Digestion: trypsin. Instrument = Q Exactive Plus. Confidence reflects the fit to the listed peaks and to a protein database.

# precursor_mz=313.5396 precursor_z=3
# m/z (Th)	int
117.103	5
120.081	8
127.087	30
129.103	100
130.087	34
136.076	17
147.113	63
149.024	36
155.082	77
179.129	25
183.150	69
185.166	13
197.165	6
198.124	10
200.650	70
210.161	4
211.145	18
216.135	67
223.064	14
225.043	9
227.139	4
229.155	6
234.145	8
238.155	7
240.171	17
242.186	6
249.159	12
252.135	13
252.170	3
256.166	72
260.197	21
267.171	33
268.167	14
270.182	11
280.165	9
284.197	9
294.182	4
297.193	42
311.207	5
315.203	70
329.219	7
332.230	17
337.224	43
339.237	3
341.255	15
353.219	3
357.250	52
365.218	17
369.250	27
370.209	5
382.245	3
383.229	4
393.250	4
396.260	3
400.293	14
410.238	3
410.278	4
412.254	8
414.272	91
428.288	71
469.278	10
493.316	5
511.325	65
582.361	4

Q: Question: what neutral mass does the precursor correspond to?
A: Result 937.597 Da; calc: (m/z − 1.00728) × 3.

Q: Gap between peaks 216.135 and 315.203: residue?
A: Delta = 99.068; match: valine (V) (residue mass 99.068).

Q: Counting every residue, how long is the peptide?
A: The peptide is 9 residues long.

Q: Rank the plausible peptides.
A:
- SKVIPGPIK, 99%

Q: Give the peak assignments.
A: y1 147.113, y2 260.197, y3 357.250, y3(2+) 179.129, y4 414.272, y5 511.325, y5(2+) 256.166, b2 216.135, b3 315.203, b4 428.288, b6 582.361, y1-H2O 129.103, y1-NH3 130.087, y2-H2O 242.186, y3-H2O 339.237, y4-H2O 396.260, b2-H2O 198.124, b3-H2O 297.193, b4-H2O 410.278, a4 400.293, int. PG-CO 127.087, int. PG 155.082, int. IP-CO 183.150, int. IP 211.145, int. PGP 252.135, int. IPG 268.167, int. KVI 341.255, int. IPGP 365.218

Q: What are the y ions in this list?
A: y1, y2, y3, y4 and y5.

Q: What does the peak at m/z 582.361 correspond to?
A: It is b6 at m/z 582.361: the first 6 residues (SKVIPG), charge 1+.